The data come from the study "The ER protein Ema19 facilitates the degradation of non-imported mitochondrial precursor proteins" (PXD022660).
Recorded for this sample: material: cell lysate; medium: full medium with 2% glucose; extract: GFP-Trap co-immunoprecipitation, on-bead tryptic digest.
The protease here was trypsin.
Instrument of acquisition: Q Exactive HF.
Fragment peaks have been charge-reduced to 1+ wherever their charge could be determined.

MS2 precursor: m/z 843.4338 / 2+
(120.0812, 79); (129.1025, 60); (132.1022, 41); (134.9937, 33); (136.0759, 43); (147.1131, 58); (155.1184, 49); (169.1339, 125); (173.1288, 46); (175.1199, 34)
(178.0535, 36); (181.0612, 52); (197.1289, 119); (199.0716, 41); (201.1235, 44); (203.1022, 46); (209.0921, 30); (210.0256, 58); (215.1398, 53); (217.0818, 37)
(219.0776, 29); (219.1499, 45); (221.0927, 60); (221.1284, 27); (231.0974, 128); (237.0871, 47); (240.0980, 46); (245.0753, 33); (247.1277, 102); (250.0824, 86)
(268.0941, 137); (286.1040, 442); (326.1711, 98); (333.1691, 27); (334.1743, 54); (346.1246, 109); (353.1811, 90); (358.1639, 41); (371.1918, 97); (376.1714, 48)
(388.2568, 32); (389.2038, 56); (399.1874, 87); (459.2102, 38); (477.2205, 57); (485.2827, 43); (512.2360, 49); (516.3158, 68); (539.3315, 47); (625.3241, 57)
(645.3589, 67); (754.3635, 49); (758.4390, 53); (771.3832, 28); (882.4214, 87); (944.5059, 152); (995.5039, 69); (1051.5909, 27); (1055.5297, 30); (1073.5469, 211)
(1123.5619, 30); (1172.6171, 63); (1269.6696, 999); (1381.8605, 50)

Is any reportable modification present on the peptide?
The answer is no.

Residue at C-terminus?
K, that is, lysine.

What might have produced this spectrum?
ESSIPVEGELEQLQK
Confidence: 0.99

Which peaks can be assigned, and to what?
y1-H2O 129.1025
y1 147.1131
internal PV-CO 169.1339
internal SI-CO 173.1288
internal PV 197.1289
b2-H2O 199.0716
internal SI 201.1235
b2 217.0818
b3-H2O 286.1040
internal PVE 326.1711
internal LEQ-H2O 353.1811
internal LEQ 371.1918
y3 388.2568
b4-H2O 399.1874
internal PVEGE 512.2360
y4 516.3158
internal PVEGEL 625.3241
y5 645.3589
y6 758.4390
y8 944.5059
y9-H2O 1055.5297
y9 1073.5469
y10 1172.6171
y11 1269.6696